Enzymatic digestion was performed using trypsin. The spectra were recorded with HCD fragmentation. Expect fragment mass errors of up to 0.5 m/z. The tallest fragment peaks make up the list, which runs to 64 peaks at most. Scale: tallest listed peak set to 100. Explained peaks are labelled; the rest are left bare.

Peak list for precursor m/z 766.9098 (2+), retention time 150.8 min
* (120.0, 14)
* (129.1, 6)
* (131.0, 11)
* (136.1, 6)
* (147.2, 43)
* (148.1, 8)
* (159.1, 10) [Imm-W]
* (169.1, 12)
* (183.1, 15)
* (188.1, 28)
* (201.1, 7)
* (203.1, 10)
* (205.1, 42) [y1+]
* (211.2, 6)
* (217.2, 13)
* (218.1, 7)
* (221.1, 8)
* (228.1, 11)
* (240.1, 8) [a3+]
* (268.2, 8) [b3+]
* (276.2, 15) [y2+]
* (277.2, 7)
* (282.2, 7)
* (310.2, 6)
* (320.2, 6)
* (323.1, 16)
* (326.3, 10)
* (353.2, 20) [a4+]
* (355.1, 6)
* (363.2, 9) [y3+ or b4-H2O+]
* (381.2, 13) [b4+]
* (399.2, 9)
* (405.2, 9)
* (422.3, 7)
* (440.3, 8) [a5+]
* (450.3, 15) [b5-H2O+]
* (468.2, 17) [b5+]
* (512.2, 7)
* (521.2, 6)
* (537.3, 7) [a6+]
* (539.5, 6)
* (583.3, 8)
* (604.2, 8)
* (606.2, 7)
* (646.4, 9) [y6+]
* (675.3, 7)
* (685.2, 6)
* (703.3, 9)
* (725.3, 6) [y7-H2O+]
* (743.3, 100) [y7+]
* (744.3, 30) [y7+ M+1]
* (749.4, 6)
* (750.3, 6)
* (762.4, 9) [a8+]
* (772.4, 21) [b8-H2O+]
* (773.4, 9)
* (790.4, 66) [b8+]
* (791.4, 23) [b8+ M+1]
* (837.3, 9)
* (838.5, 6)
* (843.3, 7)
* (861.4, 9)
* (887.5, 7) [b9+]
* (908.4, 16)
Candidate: LGPISPPQPPSVSAW - high
Modified residues: none | Elemental formula: C72H109N17O20 | Calculated monoisotopic mass: 1531.8035 Da | Mass error: +1.0 ppm | Matched intensity: 51% | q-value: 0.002 | Protein: Protein PRRC2C (Prrc2c, Q3TLH4) | Residues: 1961-1975 | Protein's organism: Mus musculus | Neutral mass: 1531.805 Da | Specificity: one end was not made by the enzyme